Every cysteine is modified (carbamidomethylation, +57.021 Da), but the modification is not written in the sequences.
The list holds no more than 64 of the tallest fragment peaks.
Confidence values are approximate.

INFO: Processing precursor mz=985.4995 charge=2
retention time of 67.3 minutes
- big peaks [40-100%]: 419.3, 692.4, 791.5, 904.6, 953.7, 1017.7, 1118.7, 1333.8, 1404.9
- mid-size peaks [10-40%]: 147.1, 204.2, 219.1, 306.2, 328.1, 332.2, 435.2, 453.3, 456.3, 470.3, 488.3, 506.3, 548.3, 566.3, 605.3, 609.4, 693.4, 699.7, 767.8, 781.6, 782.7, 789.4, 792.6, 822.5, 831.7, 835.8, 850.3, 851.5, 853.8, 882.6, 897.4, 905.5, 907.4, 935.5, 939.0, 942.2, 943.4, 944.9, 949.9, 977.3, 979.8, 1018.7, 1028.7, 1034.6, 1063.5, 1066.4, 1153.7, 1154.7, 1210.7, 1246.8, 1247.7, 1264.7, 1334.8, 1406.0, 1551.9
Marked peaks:
ion	m/z
y2	204.2
y4	332.2
y7	605.3
y8	692.4
y9	791.5
y10	904.6
y11	1017.7
y12	1118.7
y13	1246.8
y14	1333.8
y15	1404.9
y17^2+	850.3
b5	566.3
b9	953.7
b9-H2O	935.5
a6	609.4
y5 or b4	419.3
y6 or b5-H2O	548.3
y16 or b15	1551.9
y8 13C	693.4
y9 13C	792.6
y10 13C	905.5
y11 13C	1018.7
y13 13C	1247.7
y14 13C	1334.8
y15 13C	1406.0
Possible peptides:
#1 LSAFM(+15.99)ASQTIIVSGESGAGK [99%]
Modifications: oxidation on M5
Formula: C84H140N22O30S
Error: +0.9 ppm
Intensity explained: 60%
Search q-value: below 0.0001
Taxon: Toxoplasma gondii
Neutral mass: 1968.984 Da

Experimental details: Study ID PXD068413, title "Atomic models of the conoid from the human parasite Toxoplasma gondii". Taxonomy: Toxoplasma gondii. Digestion protease: trypsin. The measurements were made on Orbitrap Eclipse. Expect fragment mass errors of up to 0.5 m/z.